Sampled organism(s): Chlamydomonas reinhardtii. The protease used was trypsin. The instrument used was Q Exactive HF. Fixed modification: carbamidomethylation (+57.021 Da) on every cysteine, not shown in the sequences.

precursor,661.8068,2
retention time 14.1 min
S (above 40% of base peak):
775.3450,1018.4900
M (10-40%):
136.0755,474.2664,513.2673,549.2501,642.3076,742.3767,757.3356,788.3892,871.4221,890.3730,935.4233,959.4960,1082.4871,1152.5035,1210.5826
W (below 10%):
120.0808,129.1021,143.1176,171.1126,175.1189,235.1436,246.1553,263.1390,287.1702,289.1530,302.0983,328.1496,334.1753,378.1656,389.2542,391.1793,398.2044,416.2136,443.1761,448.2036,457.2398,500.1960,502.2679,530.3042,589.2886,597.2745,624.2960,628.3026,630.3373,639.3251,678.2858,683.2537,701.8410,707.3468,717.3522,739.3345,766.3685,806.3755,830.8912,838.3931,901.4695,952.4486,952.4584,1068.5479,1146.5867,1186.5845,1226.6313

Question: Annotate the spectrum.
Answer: y3 +KED at 391.18; y4 +G at 448.20; y5 +T at 549.25; y6 +E at 678.29; y7 +P at 775.35; y8 +D at 890.37; y10 +YV at 1152.50; b2 +AV at 171.11; b3 +Y at 334.18; y7-H2O at 757.34; a2 at 143.12; internal-TGK at 287.17; internal-PET at 328.15; internal-YVD at 378.17; internal-ETGK at 416.21; internal-DPET at 443.18; internal-PETGK at 513.27; internal-PETGKE at 642.31; immonium Y at 136.08

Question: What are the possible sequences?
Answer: AVYVDPETGKED
Assignment confidence: 99%

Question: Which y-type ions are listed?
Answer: y3, y4, y5, y6, y7, y8 and y10.

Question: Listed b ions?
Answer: b2 and b3.